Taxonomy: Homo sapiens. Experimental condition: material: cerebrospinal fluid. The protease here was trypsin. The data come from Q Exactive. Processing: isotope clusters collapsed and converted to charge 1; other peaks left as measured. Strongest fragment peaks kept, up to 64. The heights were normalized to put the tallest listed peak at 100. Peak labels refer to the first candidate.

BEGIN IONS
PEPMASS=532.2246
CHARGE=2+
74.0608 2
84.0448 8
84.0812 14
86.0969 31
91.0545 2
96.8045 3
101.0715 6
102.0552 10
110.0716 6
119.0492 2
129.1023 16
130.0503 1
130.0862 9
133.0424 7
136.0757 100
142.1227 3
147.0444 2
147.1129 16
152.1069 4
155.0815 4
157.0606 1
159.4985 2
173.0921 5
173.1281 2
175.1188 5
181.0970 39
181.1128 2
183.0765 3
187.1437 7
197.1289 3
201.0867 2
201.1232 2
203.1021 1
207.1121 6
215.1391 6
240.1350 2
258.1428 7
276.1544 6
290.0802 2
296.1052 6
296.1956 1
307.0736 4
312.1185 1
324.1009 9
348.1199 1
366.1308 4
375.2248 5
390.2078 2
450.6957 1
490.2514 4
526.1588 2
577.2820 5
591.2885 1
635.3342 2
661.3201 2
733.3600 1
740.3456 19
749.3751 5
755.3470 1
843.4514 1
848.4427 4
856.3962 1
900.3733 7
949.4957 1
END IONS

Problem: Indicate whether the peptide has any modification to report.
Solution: Yes. Modification entry: carbamidomethylation on C2.

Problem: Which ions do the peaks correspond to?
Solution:
| m/z | ion |
|---|---|
| 136.0757 | Imm-Y |
| 740.3456 | y6 |
| 129.1023 | y1-H2O |
| 147.1129 | y1 |
| 84.0812 | Imm-K-NH3 |
| 102.0552 | Imm-E |
| 324.1009 | b2 |
| 130.0862 | y1-NH3 |
| 84.0448 | Imm-E-H2O |
| 133.0424 | Imm-C(cam) |
| 900.3733 | y7 |
| 258.1428 | y2-H2O |
| 296.1052 | a2 |
| 276.1544 | y2 |
| 577.2820 | y5 |
| 375.2248 | y3 |
| 366.1308 | int YSD |
| 490.2514 | y4 |
| 526.1588 | int C[Carbamidomethyl]YSD |
| 450.6957 | y7²⁺ |
| 348.1199 | int YSD-H2O |

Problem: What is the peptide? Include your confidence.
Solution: YC[Carbamidomethyl]YSDVEK
Certainty: secure, 99%

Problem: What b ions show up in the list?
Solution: b2.

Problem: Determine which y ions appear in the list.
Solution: y1, y2, y3, y4, y5, y6 and y7.

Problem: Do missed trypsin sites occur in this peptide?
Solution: No missed cleavages.